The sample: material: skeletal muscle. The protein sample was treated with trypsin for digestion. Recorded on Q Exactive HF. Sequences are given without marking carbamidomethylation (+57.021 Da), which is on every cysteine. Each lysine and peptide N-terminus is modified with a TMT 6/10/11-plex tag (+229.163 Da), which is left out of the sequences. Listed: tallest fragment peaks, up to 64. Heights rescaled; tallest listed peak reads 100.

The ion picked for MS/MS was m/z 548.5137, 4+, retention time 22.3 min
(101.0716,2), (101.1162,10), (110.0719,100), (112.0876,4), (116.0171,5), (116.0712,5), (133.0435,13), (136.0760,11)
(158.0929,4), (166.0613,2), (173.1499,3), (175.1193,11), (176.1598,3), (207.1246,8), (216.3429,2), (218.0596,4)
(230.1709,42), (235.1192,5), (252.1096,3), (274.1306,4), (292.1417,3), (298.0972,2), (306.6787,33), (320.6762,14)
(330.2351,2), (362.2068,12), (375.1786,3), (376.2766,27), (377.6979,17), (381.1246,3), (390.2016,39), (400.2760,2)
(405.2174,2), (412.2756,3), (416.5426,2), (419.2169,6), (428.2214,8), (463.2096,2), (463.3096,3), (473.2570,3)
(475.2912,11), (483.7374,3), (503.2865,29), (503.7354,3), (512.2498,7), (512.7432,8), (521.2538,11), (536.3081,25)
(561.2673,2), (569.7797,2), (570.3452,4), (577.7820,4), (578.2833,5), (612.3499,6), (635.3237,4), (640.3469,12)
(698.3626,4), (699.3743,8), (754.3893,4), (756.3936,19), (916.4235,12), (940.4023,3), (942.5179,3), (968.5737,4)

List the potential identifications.
1) CLHNTEGPHCGYCK, 0.99

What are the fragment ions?
immonium H 110.07, immonium C(cam) 133.04, immonium Y 136.08, internal PH-CO 207.12, internal CG 218.06, intact tag 230.17, internal PH 235.12, internal HN 252.11, internal GPH 292.14, internal HC 298.10, b3²⁺ 320.68, a1 362.21, y1 376.28, b4²⁺ 377.70, internal CGY 381.12, b1 390.20, b5-H2O²⁺ 419.22, b5²⁺ 428.22, a2 475.29, b6-H2O²⁺ 483.74, b2 503.29, b7-H2O²⁺ 512.25, b7-NH3²⁺ 512.74, b7²⁺ 521.25, y2 536.31, b8-NH3²⁺ 561.27, b8²⁺ 569.78, a3 612.35, b3 640.35, y3 699.37, b4 754.39, y4 756.39, y5 916.42

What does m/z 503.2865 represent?
The peak at m/z 503.2865 comes from b2, that is, the first 2 residues (CL), charge 1+.

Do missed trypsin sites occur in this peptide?
None present.